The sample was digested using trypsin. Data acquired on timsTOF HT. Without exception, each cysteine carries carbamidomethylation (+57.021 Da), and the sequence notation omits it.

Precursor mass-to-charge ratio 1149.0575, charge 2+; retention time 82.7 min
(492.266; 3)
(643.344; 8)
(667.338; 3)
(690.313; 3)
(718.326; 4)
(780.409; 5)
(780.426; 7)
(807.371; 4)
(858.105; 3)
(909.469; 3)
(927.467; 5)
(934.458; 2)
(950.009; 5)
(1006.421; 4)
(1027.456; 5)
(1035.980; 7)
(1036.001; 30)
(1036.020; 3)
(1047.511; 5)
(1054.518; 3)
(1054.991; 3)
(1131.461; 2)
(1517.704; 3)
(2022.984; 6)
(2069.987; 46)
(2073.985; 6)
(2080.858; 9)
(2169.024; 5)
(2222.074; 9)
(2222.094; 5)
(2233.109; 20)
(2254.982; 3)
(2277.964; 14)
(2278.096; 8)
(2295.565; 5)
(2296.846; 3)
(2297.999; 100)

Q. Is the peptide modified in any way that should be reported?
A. Yes. Present: oxidation on M10.

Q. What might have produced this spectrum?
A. {"AGVPVQDIEM[Oxidation]WQFHPTGIAGAG": "90%", "AGVPVQDIEMW[Oxidation]QFHPTGIAGAG": "10%"}

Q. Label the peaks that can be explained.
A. y19 (2069.99) | b21 (2222.07) | y8 (643.34) | b8 (780.43) | b18 (2022.98) | y10 (927.47) | y9 (780.41) | y20 (2169.02) | b19++ (1047.51) | y15-NH3++ (807.37) | b7 (667.34) | b9 (909.47) | b13 (1517.70)